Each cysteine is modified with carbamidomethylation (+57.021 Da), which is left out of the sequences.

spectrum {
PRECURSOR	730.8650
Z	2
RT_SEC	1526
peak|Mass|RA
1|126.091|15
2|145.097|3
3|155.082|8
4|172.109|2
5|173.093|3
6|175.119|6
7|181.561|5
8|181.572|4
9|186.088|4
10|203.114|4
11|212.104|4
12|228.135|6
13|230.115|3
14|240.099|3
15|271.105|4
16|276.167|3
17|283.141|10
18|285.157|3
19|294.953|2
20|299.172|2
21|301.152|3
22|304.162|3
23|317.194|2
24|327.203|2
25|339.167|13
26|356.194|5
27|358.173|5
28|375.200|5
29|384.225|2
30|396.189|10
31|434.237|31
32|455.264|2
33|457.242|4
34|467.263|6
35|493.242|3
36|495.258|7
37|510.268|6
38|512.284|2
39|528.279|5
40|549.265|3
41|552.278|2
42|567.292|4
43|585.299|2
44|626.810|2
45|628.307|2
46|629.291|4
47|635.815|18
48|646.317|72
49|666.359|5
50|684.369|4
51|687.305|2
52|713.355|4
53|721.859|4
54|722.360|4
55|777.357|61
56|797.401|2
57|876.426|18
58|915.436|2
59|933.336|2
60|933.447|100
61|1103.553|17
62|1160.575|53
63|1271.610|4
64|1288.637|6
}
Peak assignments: 175.119 = y1, 276.167 = y2, 434.237 = y4, 549.265 = y5, 646.317 = y6, 777.357 = y7, 876.426 = y8, 933.447 = y9, 1103.553 = y10, 552.278 = y10^2+, 1160.575 = y11, 1288.637 = y12, 173.093 = b2, 301.152 = b3, 358.173 = b4, 528.279 = b5, 585.299 = b6, 684.369 = b7, 628.307 = y6-H2O, 629.291 = y6-NH3, 915.436 = y9-H2O, 1271.610 = y12-NH3, 635.815 = y12-H2O^2+, 155.082 = b2-H2O, 283.141 = b3-H2O, 510.268 = b5-H2O, 567.292 = b6-H2O, 666.359 = b7-H2O, 797.401 = b8-H2O, 145.097 = a2, 721.859 = precursor-H2O^2+, 186.088 = internal QG, 212.104 = internal TQ-H2O, 228.135 = internal GK(ac), 230.115 = internal TQ, 285.157 = internal GK(ac)G, 327.203 = internal K(ac)GV, 356.194 = internal QGK(ac), 384.225 = internal GK(ac)GV, 457.242 = internal TQGK(ac), 126.091 = Imm-K(ac)-NH3, 722.360 = precursor-H2O^2+ isotope
Putative peptide: ATQGK(ac)GVMPDGTTR [secure, 99%]
Chemical formula: C59H101N19O22S
Intensity explained: 86%
From protein: S-(hydroxymethyl)glutathione dehydrogenase (SFA1, P32771)

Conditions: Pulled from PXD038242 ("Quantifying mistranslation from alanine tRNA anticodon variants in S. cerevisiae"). Sample: Saccharomyces cerevisiae. Sample conditions: material: cells; medium: medium lacking leucine and uracil. Proteins were digested with trypsin. Run on Orbitrap Eclipse, fragmented with HCD.